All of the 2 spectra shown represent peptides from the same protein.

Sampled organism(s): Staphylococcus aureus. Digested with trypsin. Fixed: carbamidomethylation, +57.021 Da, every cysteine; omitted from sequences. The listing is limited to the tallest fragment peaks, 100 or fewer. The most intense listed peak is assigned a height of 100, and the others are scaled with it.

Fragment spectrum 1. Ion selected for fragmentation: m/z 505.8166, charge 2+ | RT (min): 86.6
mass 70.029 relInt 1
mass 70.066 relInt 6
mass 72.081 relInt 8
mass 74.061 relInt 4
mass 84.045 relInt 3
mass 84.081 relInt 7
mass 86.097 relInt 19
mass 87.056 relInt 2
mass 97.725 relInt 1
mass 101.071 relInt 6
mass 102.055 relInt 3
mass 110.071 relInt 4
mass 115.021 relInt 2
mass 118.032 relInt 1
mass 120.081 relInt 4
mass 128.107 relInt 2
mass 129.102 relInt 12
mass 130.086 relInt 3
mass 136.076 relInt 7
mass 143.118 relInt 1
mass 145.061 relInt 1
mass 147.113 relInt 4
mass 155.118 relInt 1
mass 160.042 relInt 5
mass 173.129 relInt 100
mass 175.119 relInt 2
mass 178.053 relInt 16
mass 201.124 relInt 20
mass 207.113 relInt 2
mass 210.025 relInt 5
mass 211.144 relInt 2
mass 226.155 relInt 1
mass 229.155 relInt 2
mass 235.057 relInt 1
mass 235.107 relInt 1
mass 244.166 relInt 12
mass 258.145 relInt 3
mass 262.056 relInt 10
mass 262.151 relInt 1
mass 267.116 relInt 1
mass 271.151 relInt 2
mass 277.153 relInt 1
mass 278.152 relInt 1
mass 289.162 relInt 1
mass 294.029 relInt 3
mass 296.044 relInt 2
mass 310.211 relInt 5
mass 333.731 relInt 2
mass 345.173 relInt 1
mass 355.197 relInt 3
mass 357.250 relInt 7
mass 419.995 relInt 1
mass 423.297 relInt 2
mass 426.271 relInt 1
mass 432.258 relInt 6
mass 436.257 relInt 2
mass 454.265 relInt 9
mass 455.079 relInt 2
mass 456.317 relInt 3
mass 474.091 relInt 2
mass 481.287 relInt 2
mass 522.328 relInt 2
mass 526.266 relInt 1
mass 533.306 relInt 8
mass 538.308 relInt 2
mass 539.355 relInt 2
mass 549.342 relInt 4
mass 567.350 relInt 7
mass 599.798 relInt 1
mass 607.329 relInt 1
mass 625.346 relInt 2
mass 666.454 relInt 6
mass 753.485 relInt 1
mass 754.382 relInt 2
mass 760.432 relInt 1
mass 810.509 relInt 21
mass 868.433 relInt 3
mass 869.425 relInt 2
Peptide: TVGSPLVLPK, probability 99%
Assigned peaks:
- a2, 173.13
- y8, 810.51
- b2, 201.12
- imm. L/I, 86.10
- y2, 244.17
- y1-18, 129.10
- imm. V, 72.08
- imm. K-17, 84.08
- y3, 357.25
- y6, 666.45
- imm. P, 70.07
- int PLV, 310.21
- y1, 147.11
- a1, 74.06
- int GSPL, 355.20
- b3, 258.15
- y4, 456.32
- y1-17, 130.09
- int PL, 211.14
- int PLVL, 423.30
- y6^2, 333.73
- y7, 753.49
- y2-18, 226.16
- int GS, 145.06
- b4, 345.17

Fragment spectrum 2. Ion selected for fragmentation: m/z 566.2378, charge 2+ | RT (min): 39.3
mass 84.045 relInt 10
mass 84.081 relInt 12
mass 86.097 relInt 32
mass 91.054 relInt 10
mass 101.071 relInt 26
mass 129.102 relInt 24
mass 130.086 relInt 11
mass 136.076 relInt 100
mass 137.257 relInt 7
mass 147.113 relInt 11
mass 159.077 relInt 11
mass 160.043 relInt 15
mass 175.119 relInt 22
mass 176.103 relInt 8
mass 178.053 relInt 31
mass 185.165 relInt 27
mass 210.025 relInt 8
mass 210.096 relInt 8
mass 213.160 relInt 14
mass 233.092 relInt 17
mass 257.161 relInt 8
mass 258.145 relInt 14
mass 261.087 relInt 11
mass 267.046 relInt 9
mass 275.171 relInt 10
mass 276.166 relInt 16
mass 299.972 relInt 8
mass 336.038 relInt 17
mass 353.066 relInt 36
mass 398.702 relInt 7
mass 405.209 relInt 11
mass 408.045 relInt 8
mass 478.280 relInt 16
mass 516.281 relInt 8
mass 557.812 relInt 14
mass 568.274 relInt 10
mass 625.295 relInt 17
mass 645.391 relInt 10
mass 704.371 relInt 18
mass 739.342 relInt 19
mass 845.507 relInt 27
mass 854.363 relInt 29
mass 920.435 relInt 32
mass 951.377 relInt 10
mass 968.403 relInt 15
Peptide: YNDNGYETR, probability 99%
Assigned peaks:
- imm. Y, 136.08
- y7, 854.36
- y1, 175.12
- y6, 739.34
- y5, 625.30
- y2, 276.17
- y8, 968.40
- y3, 405.21
- b2-17, 261.09
- imm. E-18, 84.05
- y8-17, 951.38
- y4, 568.27

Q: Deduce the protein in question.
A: NAD kinase (nadK, P65776).

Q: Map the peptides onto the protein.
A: YNDNGYETR (109-117), TVGSPLVLPK (195-204).

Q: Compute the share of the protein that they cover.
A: In residues: 19 of 269, or 7%.